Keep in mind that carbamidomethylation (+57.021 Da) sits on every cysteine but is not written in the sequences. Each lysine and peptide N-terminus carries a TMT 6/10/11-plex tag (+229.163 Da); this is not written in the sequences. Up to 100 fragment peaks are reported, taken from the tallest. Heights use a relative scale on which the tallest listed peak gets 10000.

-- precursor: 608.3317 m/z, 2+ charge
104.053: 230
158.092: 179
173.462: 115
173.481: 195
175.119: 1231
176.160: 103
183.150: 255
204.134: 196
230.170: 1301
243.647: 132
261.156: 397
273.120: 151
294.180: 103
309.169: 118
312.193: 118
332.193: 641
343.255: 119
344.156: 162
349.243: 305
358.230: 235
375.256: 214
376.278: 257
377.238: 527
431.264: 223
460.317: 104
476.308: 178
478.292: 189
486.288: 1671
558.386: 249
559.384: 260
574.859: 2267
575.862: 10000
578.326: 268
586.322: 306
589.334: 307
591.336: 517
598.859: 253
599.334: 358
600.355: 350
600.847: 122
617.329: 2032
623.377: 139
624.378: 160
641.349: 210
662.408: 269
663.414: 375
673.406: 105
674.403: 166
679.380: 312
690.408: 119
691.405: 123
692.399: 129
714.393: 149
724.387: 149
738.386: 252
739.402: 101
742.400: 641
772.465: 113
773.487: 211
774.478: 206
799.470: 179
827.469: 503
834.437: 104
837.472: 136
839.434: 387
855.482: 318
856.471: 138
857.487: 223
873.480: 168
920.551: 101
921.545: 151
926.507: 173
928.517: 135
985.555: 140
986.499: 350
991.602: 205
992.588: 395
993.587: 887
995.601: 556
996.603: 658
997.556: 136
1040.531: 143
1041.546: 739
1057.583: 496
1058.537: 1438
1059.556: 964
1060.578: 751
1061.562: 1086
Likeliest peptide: FTYTIADR
Confidence: 0.90
Monoisotopic mass: 1214.6498 Da
Precursor mass error: -0.8 ppm
Cleavages seen: 7 of 7
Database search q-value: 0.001
Source protein: Uncharacterized protein (CHLRE_08g368850v5, A8J460)
Protein's organism: Chlamydomonas reinhardtii
Assignments:
158.092 → y1-17
175.119 → y1
230.170 → whole tag
273.120 → y2-17
344.156 → y3-17
349.243 → a1
377.238 → b1
478.292 → b2
599.334 → parent-18^2
641.349 → b3
724.387 → b4-18
738.386 → y6
742.400 → b4
837.472 → b5-18
839.434 → y7
855.482 → b5
926.507 → b6
1041.546 → b7

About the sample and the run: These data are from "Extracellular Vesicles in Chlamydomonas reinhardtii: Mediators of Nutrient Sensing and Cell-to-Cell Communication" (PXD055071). Biological source: Chlamydomonas reinhardtii. Sample conditions: material: extracellular vesicles from culture medium. The peptides result from digestion with trypsin. Instrument: Orbitrap Fusion; fragmentation: HCD.